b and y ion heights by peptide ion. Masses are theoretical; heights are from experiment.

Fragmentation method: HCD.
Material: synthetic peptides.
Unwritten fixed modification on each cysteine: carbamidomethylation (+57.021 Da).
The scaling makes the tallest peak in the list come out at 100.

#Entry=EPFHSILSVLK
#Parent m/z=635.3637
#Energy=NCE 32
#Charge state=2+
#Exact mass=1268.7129
147.113: 100% y1, 227.103: 8% b2, 260.197: 72% y2,
359.265: 8% y3, 446.297: 24% y4, 448.782: 56% y8²⁺,
511.230: 12% b4, 522.316: 30% y9²⁺, 559.381: 26% y5,
570.842: 26% y10²⁺, 672.465: 16% y6, 759.497: 76% y7,
896.556: 37% y8, 911.462: 9% b8, 1010.531: 8% b9,
1043.625: 20% y9

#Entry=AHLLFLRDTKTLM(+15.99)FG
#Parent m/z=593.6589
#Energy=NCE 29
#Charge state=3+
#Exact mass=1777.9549
209.103: 100% b2, 223.108: 24% y2, 322.187: 31% b3,
370.143: 10% y3, 426.266: 2% b7²⁺, 435.271: 5% b4,
483.227: 1% y4, 483.780: 2% b8²⁺, 584.275: 2% y5,
598.351: 3% b10²⁺, 599.318: 2% y10²⁺, 648.875: 4% b11²⁺,
672.853: 11% y11²⁺, 705.417: 5% b12²⁺, 729.395: 38% y12²⁺,
778.935: 5% b13²⁺, 785.937: 98% y13²⁺, 813.417: 2% y7,
854.466: 2% y14²⁺, 928.444: 2% y8

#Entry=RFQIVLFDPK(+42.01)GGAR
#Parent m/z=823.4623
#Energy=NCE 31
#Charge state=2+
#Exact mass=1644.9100
175.119: 4% y1, 627.357: 100% y6, 644.388: 1% b5,
757.472: 2% b6, 889.453: 1% y8, 904.540: 2% b7,
1002.537: 11% y9, 1019.567: 81% b8, 1101.605: 2% y10,
1286.726: 2% b10, 1342.748: 1% y12, 1489.816: 2% y13

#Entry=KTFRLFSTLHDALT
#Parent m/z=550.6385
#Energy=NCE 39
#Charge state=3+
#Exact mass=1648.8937
120.066: 98% y1, 230.150: 5% b2, 233.150: 32% y2,
397.240: 7% b6²⁺, 440.756: 5% b7²⁺, 491.279: 39% b8²⁺,
533.319: 11% b4, 547.821: 73% b9²⁺, 556.273: 9% y5,
559.298: 95% y10²⁺, 616.351: 32% b10²⁺, 673.864: 100% b11²⁺,
709.383: 20% b12²⁺, 793.472: 11% b6, 880.504: 7% b7,
981.552: 34% b8, 1094.636: 50% b9, 1117.589: 7% y10

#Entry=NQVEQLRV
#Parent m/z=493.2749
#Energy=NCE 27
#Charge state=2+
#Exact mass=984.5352
118.086: 1% y1, 243.109: 62% b2, 274.187: 11% y2,
342.177: 18% b3, 372.224: 1% y6²⁺, 387.271: 11% y3,
434.735: 4% b7²⁺, 436.253: 4% y7²⁺, 471.220: 2% b4,
515.330: 18% y4, 644.373: 76% y5, 743.441: 100% y6,
871.500: 1% y7

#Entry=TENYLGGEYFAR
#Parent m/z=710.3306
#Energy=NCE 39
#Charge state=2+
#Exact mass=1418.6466
175.119: 33% y1, 231.098: 62% b2, 246.156: 8% y2,
345.140: 31% b3, 393.224: 7% y3, 508.204: 8% b4,
556.288: 26% y4, 685.330: 4% y5, 742.352: 16% y6,
799.373: 100% y7, 912.457: 54% y8, 1075.521: 17% y9,
1189.564: 17% y10

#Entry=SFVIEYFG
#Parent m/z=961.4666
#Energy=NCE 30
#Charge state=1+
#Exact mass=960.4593
223.108: 17% y2, 235.108: 70% b2, 334.176: 100% b3,
386.171: 6% y3, 447.260: 21% b4, 576.303: 20% b5,
739.366: 4% b6